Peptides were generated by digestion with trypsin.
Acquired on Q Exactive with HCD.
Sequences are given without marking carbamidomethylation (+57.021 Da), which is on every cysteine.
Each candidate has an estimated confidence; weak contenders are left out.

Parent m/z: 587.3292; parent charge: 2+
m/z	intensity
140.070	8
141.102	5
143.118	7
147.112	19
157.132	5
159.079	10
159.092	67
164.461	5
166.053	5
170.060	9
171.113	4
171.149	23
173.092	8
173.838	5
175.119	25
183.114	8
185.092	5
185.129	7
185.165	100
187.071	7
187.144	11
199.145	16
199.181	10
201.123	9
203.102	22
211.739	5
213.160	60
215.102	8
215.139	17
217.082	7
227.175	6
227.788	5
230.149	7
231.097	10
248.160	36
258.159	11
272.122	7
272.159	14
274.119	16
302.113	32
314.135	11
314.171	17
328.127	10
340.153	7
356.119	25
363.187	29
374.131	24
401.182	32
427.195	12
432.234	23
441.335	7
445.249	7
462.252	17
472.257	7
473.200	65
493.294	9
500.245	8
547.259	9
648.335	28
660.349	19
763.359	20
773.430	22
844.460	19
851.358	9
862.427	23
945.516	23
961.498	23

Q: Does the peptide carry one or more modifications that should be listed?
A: No, nothing to report.

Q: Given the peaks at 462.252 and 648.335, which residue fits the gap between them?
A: Subtraction gives 186.083, which matches the residue mass of tryptophan (W) (186.079).

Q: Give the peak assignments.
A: 147.112 is y1 | 159.092 is imm W | 185.165 is a2 | 213.160 is b2 | 230.149 is y2-H2O | 248.160 is y2 | 314.171 is internal VVD | 363.187 is y3 | 401.182 is internal VDW | 462.252 is y4 | 500.245 is internal VVDW | 648.335 is y5 | 763.359 is y6 | 862.427 is y7 | 961.498 is y8

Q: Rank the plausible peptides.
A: IVVVDWVDTK
Confidence: very strong

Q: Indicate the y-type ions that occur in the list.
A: y1, y2, y3, y4, y5, y6, y7 and y8.

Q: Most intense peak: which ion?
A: m/z 185.165: a2, the first 2 residues (IV), charge 1+, minus CO.

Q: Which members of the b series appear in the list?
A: b2.

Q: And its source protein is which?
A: assimilatory sulfite reductase (NADPH) (MMYC01_200083, A0A150ASP1), residues 864 to 873.